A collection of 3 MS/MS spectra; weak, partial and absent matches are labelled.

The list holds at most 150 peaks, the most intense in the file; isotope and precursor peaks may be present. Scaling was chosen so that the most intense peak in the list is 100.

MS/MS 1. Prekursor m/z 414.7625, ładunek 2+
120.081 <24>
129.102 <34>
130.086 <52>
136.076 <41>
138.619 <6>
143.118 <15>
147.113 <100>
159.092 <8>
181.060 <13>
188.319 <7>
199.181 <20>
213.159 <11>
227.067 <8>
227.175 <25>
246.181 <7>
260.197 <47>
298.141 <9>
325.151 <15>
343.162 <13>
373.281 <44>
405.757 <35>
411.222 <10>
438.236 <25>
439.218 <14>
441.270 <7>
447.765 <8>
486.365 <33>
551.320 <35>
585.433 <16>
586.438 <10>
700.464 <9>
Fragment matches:
  147.113 y1
  260.197 y2
  373.281 y3
  486.365 y4
  585.433 y5
  700.464 y6
  343.162 b3
  129.102 y1-H2O
  130.086 y1-NH3
  227.067 b2-NH3
  325.151 b3-H2O
  438.236 b4-H2O
  439.218 b4-NH3
  551.320 b5-H2O
  405.757 precursor-H2O^2
  199.181 IL-CO internal
  213.159 VI internal
  227.175 IL internal
  441.270 DVIL internal
  586.438 y5 isotope
What it could be:
1) QDVILIK (very strong, 98%)
Bond coverage: 6 of 6

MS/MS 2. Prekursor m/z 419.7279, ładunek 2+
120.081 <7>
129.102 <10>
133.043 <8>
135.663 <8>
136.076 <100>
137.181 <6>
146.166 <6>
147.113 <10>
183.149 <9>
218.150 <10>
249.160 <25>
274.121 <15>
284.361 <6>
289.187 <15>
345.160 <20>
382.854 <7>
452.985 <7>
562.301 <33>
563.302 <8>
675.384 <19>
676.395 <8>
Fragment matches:
  147.113 y1
  218.150 y2
  289.187 y3
  562.301 y5
  675.384 y6
  129.102 y1-H2O
  249.160 a2
  274.121 LC(+57.02) internal
  345.160 C(+57.02)IA internal
  133.043 Imm-C(cam)
  136.076 Imm-Y
  563.302 y5 isotope
What it could be:
1) YLC(+57.02)IAAK (strong, 90%)
Bond coverage: 5 of 6

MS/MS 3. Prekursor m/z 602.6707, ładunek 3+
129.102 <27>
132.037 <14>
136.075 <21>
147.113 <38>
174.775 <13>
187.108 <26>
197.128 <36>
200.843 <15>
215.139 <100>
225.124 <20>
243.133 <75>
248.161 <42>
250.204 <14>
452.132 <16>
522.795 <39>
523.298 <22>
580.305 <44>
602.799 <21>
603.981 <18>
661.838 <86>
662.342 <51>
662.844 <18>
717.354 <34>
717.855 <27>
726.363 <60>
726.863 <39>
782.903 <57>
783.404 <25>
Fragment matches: no assignments
What it could be: unassigned

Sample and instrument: Material from Trichoplusia ni was analysed. Sample conditions: strain: High Five cells; material: purified recombinant human UBR4/KCMF1/CALM1 complex with copurified insect proteins; extract: HisTrap affinity and size-exclusion purification. The proteins were cleaved with trypsin. Instrument used: Orbitrap Exploris 480. Fragmentation used: HCD.